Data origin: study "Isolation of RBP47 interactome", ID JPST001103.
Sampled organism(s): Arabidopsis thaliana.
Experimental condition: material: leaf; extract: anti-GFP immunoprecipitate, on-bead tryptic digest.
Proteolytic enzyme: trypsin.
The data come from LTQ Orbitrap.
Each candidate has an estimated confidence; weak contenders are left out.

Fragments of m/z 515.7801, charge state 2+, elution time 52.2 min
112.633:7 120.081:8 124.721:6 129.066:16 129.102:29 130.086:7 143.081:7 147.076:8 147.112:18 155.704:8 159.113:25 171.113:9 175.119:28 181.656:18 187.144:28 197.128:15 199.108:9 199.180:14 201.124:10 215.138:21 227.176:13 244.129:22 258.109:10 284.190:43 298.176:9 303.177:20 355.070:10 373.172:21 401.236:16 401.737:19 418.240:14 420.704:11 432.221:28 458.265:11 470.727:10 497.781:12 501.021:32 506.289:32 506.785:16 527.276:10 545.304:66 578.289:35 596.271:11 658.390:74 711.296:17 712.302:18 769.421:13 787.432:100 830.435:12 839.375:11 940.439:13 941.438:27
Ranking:
- SGVEIIEQR (very high, 99%)
Elemental formula: C43H75N13O16; Calculated monoisotopic mass: 1029.5455 Da; Error: +0.2 ppm; Explained intensity: 36%; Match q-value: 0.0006; Order not shown by the fragments: S1-V3
Peaks accounted for:
- y1, 175.119
- y2, 303.177
- y3, 432.221
- y4, 545.304
- y5, 658.390
- y6, 787.432
- b3, 244.129
- b4, 373.172
- y6-H2O, 769.421